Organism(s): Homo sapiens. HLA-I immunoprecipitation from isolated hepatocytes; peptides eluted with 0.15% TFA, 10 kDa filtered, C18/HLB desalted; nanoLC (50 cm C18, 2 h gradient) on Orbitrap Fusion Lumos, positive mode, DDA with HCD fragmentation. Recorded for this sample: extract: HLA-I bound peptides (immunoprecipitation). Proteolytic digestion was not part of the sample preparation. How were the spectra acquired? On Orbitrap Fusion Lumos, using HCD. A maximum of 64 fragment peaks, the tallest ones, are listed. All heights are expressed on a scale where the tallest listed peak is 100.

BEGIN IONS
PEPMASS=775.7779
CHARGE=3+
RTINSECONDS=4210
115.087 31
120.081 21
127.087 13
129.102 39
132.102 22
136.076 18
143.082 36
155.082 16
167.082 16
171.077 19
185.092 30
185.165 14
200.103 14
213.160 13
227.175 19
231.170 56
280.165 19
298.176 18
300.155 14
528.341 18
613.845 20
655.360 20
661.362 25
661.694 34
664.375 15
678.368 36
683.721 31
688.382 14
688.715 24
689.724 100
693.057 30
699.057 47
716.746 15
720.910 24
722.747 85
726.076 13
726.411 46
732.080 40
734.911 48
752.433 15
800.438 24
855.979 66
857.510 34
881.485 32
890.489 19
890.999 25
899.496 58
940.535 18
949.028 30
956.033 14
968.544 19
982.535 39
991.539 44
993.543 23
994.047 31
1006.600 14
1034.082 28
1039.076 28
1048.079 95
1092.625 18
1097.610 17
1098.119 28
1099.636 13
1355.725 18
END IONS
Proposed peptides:
  AAGDSNLKRVTLELGGKSPSIVL (confidence 0.90)
Modifications: none
Calculated monoisotopic mass: 2324.3064 Da
Precursor error: +2.4 ppm
Backbone bonds with an ion: 10 of 22
Source protein: Aldehyde dehydrogenase X, mitochondrial (ALDH1B1, P30837)
Protein's organism: Homo sapiens
Stretches of unproven order: D4-L12, G15-K17, P19-S20
Fragment annotation: a2 115.087 | y1 132.102 | b2 143.082 | b3 200.103 | y2-H2O 213.160 | y2 231.170 | internal PSI-H2O 280.165 | internal PSI 298.176 | internal ELG 300.155 | y5 528.341 | b12²⁺ 613.845 | b13²⁺ 678.368 | b14²⁺ 734.911 | b17²⁺ 855.979 | y9 857.510 | b18-H2O²⁺ 890.489 | b18²⁺ 899.496 | b20-H2O²⁺ 982.535 | b20²⁺ 991.539 | b21-H2O²⁺ 1039.076 | b21²⁺ 1048.079 | b22²⁺ 1097.610 | b22²⁺ iso1 1098.119 | y11 1099.636 | b13 1355.725